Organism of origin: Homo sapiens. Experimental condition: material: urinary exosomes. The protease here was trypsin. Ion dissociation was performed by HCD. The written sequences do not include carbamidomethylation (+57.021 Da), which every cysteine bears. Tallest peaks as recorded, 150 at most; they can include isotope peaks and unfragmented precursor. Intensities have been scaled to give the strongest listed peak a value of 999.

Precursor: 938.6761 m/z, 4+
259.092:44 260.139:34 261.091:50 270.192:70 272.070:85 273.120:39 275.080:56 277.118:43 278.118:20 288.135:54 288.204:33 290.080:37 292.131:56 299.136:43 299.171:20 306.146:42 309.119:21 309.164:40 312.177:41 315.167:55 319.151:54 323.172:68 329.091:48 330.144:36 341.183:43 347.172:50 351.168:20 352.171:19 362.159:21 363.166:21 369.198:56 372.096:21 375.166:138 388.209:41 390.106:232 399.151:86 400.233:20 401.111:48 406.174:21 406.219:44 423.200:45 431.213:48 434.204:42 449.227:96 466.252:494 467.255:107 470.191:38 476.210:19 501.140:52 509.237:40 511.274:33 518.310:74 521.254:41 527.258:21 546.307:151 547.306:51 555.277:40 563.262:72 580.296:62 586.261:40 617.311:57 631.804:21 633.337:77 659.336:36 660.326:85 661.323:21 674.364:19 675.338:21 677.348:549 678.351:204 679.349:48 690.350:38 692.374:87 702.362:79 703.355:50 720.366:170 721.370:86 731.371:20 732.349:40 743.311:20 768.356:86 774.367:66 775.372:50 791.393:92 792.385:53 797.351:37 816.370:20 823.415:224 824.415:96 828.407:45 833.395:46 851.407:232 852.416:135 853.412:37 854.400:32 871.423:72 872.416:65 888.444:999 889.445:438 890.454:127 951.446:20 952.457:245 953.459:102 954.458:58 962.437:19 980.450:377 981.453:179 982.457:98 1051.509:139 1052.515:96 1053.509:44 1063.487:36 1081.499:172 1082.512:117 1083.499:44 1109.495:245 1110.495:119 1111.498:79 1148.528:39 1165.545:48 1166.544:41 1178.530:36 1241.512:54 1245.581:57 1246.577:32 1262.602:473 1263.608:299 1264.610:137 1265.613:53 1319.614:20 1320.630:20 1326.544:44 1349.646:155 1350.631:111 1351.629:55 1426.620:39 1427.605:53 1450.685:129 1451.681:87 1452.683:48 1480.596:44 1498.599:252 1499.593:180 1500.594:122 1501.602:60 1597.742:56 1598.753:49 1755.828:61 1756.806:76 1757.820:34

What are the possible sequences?
LRFESSMEECGGDLQGSIGTFTSPNYPNPNPHGR
Certainty: 0.99

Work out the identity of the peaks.
int EE (259.092); int ME (261.091); b2 (270.192); int EC-H2O (272.070); int QGS (273.120); int CGG (275.080); int FE (277.118); int FE 13C (278.118); int GTF-H2O (288.135); int EC (290.080); int SPN (299.136); int LQG (299.171); int GTF (306.146); int GSIG (315.167); y3 (369.198); int PNY (375.166); int CGGD (390.106); b3-NH3 (400.233); int PNPN (423.200); y4-NH3 (449.227); y4 (466.252); y4 13C (467.255); a4 (518.310); b4 (546.307); b4 13C (547.306); y5-NH3 (563.262); y5 (580.296); int PNYPN (586.261); y11 2+ (631.804); b5 (633.337); y6-NH3 (660.326); y6 (677.348); y6 13C (678.351); y6 13C2 (679.349); a6 (692.374); b6-H2O (702.362); b6 (720.366); b6 13C (721.370); y7-NH3 (774.367); y7-NH3 13C (775.372); y7 (791.393); a7 (823.415); a7 13C (824.415); b7-H2O (833.395); b7 (851.407); b7 13C (852.416); b7 13C2 (853.412); y8-NH3 (871.423); y8 (888.444); y8 13C (889.445); y8 13C2 (890.454); a8 (952.457); a8 13C (953.459); a8 13C2 (954.458); b8-H2O (962.437); b8 (980.450); b8 13C (981.453); b8 13C2 (982.457); y9 (1051.509); y9 13C (1052.515); y9 13C2 (1053.509); a9 (1081.499); a9 13C (1082.512); b9 (1109.495); b9 13C (1110.495); b9 13C2 (1111.498); y10-NH3 (1148.528); y10 (1165.545); y10 13C (1166.544); y11-NH3 (1245.581); y11-NH3 13C (1246.577); y11 (1262.602); y11 13C (1263.608); y11 13C2 (1264.610); y11 13C3 (1265.613); b11 (1326.544); y12 (1349.646); y13 (1450.685); y13 13C (1451.681); y13 13C2 (1452.683); b13-H2O (1480.596); b13 (1498.599); b13 13C (1499.593); b13 13C2 (1500.594); b13 13C3 (1501.602); y14 (1597.742); y14 13C (1598.753); y16 (1755.828)

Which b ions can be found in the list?
b2, b4, b5, b6, b7, b8, b9, b11 and b13.

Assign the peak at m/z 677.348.
The peak at m/z 677.348 is assigned to y6, which represents the last 6 residues (PNPHGR), charge 1+.